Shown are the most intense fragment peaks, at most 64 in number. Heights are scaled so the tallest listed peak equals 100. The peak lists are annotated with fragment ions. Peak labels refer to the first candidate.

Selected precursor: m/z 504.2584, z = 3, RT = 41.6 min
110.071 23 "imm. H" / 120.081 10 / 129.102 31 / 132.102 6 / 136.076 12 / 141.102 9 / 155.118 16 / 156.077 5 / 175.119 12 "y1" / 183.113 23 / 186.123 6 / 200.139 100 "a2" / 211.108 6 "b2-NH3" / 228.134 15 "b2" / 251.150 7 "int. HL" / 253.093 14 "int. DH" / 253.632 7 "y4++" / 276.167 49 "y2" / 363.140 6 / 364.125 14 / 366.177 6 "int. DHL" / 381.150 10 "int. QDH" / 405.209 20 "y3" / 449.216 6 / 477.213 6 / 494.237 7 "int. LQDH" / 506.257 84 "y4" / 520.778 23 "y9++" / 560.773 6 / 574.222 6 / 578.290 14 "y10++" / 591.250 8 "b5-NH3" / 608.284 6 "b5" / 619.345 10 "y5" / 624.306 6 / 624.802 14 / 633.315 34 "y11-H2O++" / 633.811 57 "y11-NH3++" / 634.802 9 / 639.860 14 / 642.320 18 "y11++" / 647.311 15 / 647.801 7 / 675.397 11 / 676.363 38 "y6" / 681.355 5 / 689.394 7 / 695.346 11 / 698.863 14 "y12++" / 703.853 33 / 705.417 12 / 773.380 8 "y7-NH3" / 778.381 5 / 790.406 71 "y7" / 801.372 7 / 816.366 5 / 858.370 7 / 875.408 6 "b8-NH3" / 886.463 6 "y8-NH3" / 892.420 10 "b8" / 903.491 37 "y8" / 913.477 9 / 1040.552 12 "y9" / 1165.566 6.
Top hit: NLQDHLNGLTETR (confident, 99%)
PTMs: none | Calculated monoisotopic mass: 1509.7536 Da | Precursor error: -0.1 ppm | Matched intensity: 68% | Bond coverage: 12 of 12 | Organism: Homo sapiens | Precursor neutral mass: 1509.753 Da | Order not fixed by the main ion series: none

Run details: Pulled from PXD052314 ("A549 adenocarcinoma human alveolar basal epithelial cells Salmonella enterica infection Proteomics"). The study covers Escherichia coli and Homo sapiens. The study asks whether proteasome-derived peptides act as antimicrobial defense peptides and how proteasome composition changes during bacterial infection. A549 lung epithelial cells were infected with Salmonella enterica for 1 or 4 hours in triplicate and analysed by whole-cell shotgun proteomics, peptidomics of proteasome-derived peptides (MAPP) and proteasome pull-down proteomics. Experimental condition: strain: A549; material: cells. No protease step here; the peptides were measured undigested. The peptide ions were fragmented by HCD; the mass spectrometer was Orbitrap Exploris 480.